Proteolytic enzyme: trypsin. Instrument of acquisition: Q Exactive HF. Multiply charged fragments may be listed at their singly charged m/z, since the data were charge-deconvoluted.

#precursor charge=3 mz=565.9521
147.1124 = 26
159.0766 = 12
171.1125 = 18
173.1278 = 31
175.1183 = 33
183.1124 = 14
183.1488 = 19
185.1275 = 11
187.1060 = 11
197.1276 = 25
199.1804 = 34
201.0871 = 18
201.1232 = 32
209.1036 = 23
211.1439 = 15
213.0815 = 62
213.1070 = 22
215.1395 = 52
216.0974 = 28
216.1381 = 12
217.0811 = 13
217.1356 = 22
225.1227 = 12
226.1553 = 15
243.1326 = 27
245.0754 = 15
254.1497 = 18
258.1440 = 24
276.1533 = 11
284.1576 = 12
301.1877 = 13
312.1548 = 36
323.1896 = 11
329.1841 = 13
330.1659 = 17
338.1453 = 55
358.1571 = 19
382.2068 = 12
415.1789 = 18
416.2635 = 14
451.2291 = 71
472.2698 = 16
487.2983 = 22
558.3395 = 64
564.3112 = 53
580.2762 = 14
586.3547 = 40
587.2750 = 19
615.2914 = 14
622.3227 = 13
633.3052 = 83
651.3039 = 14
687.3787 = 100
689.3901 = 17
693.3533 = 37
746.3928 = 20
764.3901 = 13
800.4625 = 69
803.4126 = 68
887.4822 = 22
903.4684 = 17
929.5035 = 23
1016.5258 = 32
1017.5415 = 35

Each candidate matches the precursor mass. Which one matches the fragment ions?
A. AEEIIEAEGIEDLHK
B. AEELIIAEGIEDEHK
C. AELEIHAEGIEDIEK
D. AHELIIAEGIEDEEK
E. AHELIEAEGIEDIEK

Answer: E

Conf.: 99%
What each peak is: y1 at 147.1124, b2 at 209.1036, y2-H2O at 258.1440, y2 at 276.1533, b3 at 338.1453, internal IED at 358.1571, internal GIED at 415.1789, b4 at 451.2291, b5 at 564.3112, y5-H2O at 615.2914, y5 at 633.3052, b6 at 693.3533, y6 at 746.3928, b7 at 764.3901, y7 at 803.4126